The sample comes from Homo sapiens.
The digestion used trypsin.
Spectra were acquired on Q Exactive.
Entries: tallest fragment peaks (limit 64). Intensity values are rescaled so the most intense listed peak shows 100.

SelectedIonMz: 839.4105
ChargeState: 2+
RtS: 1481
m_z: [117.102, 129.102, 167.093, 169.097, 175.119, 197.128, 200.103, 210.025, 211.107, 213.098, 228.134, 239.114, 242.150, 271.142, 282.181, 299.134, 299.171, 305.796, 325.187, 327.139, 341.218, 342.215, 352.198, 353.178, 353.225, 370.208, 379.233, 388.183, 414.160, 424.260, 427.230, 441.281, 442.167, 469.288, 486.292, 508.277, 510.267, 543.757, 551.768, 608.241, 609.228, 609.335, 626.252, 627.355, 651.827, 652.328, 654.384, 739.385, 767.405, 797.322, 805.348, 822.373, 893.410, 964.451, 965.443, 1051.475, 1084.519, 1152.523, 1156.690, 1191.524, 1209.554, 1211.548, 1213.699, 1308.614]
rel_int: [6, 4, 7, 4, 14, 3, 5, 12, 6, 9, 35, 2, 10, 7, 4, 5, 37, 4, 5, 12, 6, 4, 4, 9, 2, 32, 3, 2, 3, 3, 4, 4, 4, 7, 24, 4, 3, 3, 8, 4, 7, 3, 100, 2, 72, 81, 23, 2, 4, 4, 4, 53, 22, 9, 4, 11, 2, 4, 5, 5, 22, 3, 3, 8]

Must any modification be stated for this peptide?
Yes - carbamidomethylation on H17.

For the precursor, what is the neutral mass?
M = (m/z − 1.00728) × 2 = 1676.806 Da.

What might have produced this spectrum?
* VQAAVGTSAAPVPSDNH[+57.0215] [probable]

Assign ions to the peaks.
626.25 y(5)+; 822.37 y(7)+; 299.17 b(3)+; 228.13 b(2)+; 370.21 b(4)+; 1209.55 y(12)+; 893.41 y(8)+; 327.14 y(2)+; 1051.48 y(10)+; 242.15 internal AAV; 964.45 y(9)+; 353.18 b(4)-NH3+; 213.10 y(1)+; 1308.61 y(13)+; 609.23 y(5)-NH3+; 271.14 internal QAA; 211.11 b(2)-NH3+; 200.10 internal QA; 608.24 y(5)-H2O+; 342.22 a(4)+; 442.17 y(3)+; 805.35 y(7)-NH3+; 767.41 b(9)-H2O+; 352.20 b(4)-H2O+; 1152.52 y(11)+; 169.10 internal AP; 197.13 internal PV; 609.34 b(7)-H2O+; 414.16 internal PSDN

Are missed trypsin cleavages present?
No missed sites.